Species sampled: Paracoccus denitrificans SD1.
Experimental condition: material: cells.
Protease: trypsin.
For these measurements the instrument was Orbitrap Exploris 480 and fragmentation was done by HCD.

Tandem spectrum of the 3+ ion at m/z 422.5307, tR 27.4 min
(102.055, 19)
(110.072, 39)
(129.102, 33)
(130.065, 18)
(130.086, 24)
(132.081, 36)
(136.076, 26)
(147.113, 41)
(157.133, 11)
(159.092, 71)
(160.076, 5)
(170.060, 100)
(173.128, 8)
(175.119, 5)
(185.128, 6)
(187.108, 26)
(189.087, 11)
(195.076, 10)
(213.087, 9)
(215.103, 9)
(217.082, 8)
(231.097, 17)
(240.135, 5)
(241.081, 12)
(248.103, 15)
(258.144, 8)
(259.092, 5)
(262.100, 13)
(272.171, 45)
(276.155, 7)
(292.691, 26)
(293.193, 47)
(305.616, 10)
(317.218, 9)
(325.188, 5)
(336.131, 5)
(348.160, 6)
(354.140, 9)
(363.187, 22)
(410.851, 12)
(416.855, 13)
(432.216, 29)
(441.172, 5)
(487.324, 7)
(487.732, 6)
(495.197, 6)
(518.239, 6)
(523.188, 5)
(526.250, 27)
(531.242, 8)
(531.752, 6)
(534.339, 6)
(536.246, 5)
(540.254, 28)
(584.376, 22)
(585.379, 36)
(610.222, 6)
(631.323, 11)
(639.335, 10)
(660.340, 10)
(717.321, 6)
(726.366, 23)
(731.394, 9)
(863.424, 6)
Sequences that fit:
1) WSEHSLYSEK [99%]
Modifications: none; Molecular formula: C57H80N14O19; Monoisotopic mass: 1264.5724 Da; Precursor error: -1.7 ppm; Share of listed intensity explained: 42%; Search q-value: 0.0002; Source protein: Argininosuccinate synthase (argG, A1AZB7); Residues: 361-370; Taxon: Paracoccus denitrificans; Order taken from the database: S2-E3
What each peak is:
102.055	immonium E
110.072	immonium H
129.102	y1-H2O
130.086	y1-NH3
136.076	immonium Y
147.113	y1
159.092	immonium W
258.144	y2-H2O
276.155	y2
336.131	SEH-H2O internal
354.140	SEH internal
363.187	y3
416.855	prec-NH3³⁺
432.216	y7²⁺
441.172	SEHS internal
487.732	y8-H2O²⁺
526.250	y4
531.242	y9-H2O²⁺
540.254	y9²⁺
639.335	y5
726.366	y6
863.424	y7